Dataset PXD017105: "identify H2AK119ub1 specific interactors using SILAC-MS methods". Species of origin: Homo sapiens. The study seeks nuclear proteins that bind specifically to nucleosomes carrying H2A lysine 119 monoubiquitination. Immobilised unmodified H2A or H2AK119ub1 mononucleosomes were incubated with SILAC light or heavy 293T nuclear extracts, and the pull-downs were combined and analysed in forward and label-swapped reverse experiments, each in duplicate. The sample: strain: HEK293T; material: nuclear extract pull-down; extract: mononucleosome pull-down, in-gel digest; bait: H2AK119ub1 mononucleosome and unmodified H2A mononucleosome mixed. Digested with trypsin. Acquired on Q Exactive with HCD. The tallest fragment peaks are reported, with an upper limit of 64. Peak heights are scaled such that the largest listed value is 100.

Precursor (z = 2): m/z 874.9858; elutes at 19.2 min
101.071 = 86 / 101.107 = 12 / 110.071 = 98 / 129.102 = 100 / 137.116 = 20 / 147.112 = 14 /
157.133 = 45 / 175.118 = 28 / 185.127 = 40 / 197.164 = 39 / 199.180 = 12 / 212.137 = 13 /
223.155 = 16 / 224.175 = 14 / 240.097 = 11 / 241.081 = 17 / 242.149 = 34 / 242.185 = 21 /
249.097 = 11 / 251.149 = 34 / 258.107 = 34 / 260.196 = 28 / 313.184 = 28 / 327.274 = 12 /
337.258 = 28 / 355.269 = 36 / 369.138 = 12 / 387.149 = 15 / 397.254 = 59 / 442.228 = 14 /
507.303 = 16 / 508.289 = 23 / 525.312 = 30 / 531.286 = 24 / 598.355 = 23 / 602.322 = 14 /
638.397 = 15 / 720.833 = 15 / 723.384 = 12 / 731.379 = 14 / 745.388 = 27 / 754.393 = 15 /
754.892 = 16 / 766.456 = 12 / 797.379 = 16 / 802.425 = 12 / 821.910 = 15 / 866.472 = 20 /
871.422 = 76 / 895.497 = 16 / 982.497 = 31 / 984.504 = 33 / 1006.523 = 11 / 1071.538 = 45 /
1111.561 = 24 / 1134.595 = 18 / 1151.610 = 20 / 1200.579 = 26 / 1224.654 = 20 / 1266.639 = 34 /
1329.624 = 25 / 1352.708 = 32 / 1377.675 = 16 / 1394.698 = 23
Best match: KLIQDQQEQIQHLK (confidence 0.99)
Mods: none
Chemical formula: C76H129N23O24
Calculated monoisotopic mass: 1747.9581 Da
Intensity explained: 62%
Bonds covered: 11 of 13
Protein: DNA repair protein RAD50 (RAD50, Q92878)
Order taken from the database: K1-L2
Interpreted peaks:
101.071 = 86 [immonium Q] / 101.107 = 12 [a1] / 110.071 = 98 [immonium H] / 129.102 = 100 [y1-H2O] / 137.116 = 20 [?] / 147.112 = 14 [y1] /
157.133 = 45 [?] / 175.118 = 28 [?] / 185.127 = 40 [?] / 197.164 = 39 [?] / 199.180 = 12 [?] / 212.137 = 13 [?] /
223.155 = 16 [HL-CO internal] / 224.175 = 14 [b2-H2O] / 240.097 = 11 [QE-H2O internal] / 241.081 = 17 [?] / 242.149 = 34 [IQ internal] / 242.185 = 21 [b2] /
249.097 = 11 [?] / 251.149 = 34 [HL internal] / 258.107 = 34 [QE internal] / 260.196 = 28 [y2] / 313.184 = 28 [?] / 327.274 = 12 [a3] /
337.258 = 28 [b3-H2O] / 355.269 = 36 [b3] / 369.138 = 12 [?] / 387.149 = 15 [?] / 397.254 = 59 [y3] / 442.228 = 14 [?] /
507.303 = 16 [y4-H2O] / 508.289 = 23 [y4-NH3] / 525.312 = 30 [y4] / 531.286 = 24 [?] / 598.355 = 23 [b5] / 602.322 = 14 [?] /
638.397 = 15 [y5] / 720.833 = 15 [?] / 723.384 = 12 [?] / 731.379 = 14 [?] / 745.388 = 27 [b12++] / 754.393 = 15 [y12++] /
754.892 = 16 [y12++ iso1] / 766.456 = 12 [y6] / 797.379 = 16 [?] / 802.425 = 12 [y13-NH3++] / 821.910 = 15 [?] / 866.472 = 20 [precursor-NH3++] /
871.422 = 76 [?] / 895.497 = 16 [y7] / 982.497 = 31 [?] / 984.504 = 33 [?] / 1006.523 = 11 [y8-NH3] / 1071.538 = 45 [?] /
1111.561 = 24 [b9] / 1134.595 = 18 [y9-NH3] / 1151.610 = 20 [y9] / 1200.579 = 26 [?] / 1224.654 = 20 [b10] / 1266.639 = 34 [y10] /
1329.624 = 25 [?] / 1352.708 = 32 [b11] / 1377.675 = 16 [y11-NH3] / 1394.698 = 23 [y11]